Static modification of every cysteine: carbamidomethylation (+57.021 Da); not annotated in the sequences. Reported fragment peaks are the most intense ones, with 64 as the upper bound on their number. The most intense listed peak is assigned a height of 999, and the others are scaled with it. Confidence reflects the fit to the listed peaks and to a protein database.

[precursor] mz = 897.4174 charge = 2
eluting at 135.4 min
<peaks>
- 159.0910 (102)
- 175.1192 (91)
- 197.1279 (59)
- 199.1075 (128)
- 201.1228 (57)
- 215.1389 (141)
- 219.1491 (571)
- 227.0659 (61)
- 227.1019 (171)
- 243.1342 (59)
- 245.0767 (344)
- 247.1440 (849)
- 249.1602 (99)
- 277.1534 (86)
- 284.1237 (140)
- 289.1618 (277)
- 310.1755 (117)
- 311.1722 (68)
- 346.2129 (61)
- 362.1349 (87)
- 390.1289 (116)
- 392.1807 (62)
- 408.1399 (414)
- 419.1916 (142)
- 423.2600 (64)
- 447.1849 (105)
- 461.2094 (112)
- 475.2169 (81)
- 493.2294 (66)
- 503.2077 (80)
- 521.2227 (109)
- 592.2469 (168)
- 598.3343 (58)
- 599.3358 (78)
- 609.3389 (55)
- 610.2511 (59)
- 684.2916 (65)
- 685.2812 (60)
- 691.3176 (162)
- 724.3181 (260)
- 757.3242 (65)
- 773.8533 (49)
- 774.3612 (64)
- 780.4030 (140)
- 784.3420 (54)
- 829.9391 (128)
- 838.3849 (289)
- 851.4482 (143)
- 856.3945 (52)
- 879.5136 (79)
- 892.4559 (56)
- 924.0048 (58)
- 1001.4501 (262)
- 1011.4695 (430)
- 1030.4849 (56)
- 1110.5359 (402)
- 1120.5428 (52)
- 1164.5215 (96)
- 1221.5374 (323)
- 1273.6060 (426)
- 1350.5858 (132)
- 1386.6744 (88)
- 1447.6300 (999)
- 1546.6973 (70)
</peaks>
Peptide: EDYLYVCAGNWLYK (0.99)
Molecular formula: C84H116N18O24S
Calculated monoisotopic mass: 1792.8131 Da
Mass error: +4.0 ppm
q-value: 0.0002
Source protein: Uncharacterized protein aq_545 (aq_545, O66822)
Organism: Aquifex aeolicus
Termini: one end was not made by the enzyme
Fragment ions:
* 310.1755 = y2
* 423.2600 = y3
* 609.3389 = y4
* 780.4030 = y6
* 851.4482 = y7
* 1011.4695 = y8
* 1110.5359 = y9
* 1273.6060 = y10
* 1386.6744 = y11
* 245.0767 = b2
* 408.1399 = b3
* 521.2227 = b4
* 684.2916 = b5
* 227.0659 = b2-H2O
* 390.1289 = b3-H2O
* 503.2077 = b4-H2O
* 493.2294 = a4
* 392.1807 = int DYL
* 159.0910 = Imm-W

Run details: The sample under study is from Aquifex aeolicus. Experimental condition: strain: VF5; material: cells; medium: SME mineral medium with thiosulfate under H2/CO2; time: late exponential phase; extract: total protein extract (5% SDS), S-Trap digestion. The digest was prepared with trypsin. Fragmentation: HCD; instrument: Q Exactive.